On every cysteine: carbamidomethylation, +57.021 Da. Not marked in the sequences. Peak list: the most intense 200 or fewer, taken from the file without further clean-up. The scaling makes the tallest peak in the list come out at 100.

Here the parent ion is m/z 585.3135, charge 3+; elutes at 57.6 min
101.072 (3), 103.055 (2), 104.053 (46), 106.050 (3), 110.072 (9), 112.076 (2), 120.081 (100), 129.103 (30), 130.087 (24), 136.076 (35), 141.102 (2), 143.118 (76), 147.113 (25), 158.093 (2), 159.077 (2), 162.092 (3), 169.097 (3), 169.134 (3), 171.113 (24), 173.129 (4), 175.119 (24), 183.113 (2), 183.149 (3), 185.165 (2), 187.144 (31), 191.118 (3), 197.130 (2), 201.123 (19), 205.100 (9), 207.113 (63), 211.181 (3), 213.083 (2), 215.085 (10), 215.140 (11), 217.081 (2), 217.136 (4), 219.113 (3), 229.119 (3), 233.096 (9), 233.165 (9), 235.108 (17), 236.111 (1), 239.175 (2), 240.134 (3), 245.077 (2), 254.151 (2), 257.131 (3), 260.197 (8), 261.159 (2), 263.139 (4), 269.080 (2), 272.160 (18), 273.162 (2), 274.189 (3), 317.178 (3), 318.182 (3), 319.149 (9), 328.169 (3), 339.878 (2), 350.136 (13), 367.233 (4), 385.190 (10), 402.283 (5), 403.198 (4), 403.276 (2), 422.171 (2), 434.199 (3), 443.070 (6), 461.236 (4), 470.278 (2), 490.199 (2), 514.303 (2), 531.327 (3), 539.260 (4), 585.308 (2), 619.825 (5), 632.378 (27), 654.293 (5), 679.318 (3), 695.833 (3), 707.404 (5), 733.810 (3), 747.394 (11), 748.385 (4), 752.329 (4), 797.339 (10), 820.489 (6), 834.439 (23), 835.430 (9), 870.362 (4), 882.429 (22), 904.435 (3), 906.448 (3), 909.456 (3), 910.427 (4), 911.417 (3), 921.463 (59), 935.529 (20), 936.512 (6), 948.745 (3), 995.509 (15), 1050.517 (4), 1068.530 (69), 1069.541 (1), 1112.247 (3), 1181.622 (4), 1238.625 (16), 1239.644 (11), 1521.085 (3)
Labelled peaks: 175.12: y1 | 274.19: y2 | 402.28: y3 | 531.33: y4 | 632.38: y5 | 747.39: y6 | 834.44: y7 | 921.46: y8 | 461.24: y8^2 | 1068.53: y9 | 1181.62: y10 | 1238.63: y11 | 619.83: y11^2 | 171.11: b2 | 403.20: b4 | 158.09: y1-NH3 | 514.30: y4-NH3 | 904.44: y8-NH3 | 1050.52: y9-H2O | 385.19: b4-H2O | 143.12: a2 | 585.31: p^3 | 187.14: TI-CO internal | 197.13: TI-H2O internal | 205.10: MT-CO internal | 207.11: FS-CO internal | 215.09: MT-H2O internal | 215.14: TI internal | 217.08: DT internal | 233.10: MT internal | 233.17: LF-CO internal | 235.11: FS internal | 254.15: TIG-H2O internal | 261.16: LF internal | 272.16: TIG internal | 318.18: GLF internal | 104.05: immonium M | 120.08: immonium F | 236.11: FS internal iso1 | 273.16: TIG internal iso1 | 1069.54: y9 iso1
Putative peptide: GLMTIGLFSSDTEKVR, probability 0.98
Mods: none
Elemental formula: C76H128N20O25S
Error: +6.1 ppm
Explained intensity: 63%
Backbone bonds with an ion: 13 of 15
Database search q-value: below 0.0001
Protein match: Pyridoxal phosphate homeostasis protein (FUT82_16385, A0A0B7GYT0)
Residues the ladder does not order: G1-L2, M3-T4

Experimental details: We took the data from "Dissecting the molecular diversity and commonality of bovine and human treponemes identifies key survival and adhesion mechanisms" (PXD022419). The sample: material: cell pellet. Proteolysis: trypsin. What were the spectra measured on? Q Exactive.